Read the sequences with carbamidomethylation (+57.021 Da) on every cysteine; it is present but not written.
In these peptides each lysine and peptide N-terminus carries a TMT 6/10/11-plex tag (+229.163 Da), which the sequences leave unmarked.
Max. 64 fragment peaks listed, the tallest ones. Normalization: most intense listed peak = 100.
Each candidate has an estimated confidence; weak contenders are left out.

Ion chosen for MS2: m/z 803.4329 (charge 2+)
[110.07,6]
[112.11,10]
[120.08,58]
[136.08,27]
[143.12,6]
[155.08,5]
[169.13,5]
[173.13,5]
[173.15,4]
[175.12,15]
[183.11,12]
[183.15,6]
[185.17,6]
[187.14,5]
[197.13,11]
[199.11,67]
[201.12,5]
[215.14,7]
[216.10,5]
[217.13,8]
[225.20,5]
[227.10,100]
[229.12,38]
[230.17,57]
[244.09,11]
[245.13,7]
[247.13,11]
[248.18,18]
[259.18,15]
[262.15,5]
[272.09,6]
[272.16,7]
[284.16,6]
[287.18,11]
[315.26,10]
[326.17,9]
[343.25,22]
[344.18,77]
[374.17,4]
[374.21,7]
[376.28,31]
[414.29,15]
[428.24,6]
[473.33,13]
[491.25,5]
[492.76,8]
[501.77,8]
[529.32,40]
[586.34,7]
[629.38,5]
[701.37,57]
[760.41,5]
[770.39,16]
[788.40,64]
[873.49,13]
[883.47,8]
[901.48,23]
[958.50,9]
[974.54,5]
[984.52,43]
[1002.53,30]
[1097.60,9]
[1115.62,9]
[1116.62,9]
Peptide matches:
* LADGDSITLFPEV 0.99
Molecular formula: C70[13C]4H117N14[15N]O24
Calculated mass: 1604.8500 Da
Precursor mass error: +0.7 ppm
Protein: Large ribosomal subunit protein uL23 (rplW, Q31L09)
Organism: Synechococcus elongatus
Assigned peaks: immonium F 120.08, int(SI-28) 173.13, int(SI-18) 183.11, int(IT-28) 187.14, int(IT-18) 197.13, int(PE-28) 199.11, int(SI) 201.12, int(IT) 215.14, int(FP-28) 217.13, int(PE) 227.10, y2-18 229.12, intact tag 230.17, int(ADG) 244.09, int(FP) 245.13, y2 247.13, a1 315.26, y3-18 326.17, b1 343.25, y3 344.18, int(FPE) 374.17, b2 414.29, y4 491.25, b3 529.32, b4 586.34, b5 701.37, a6 760.41, b6-18 770.39, b6 788.40, a7 873.49, b7-18 883.47, b7 901.48, a8 974.54, b8-18 984.52, b8 1002.53, b9-18 1097.60, b9 1115.62, b9 M+1 1116.62

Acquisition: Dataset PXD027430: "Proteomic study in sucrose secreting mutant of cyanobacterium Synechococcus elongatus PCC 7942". Species of origin: Synechococcus elongatus PCC 7942 = FACHB-805. Protein cleavage by trypsin. Data acquired on Q Exactive HF.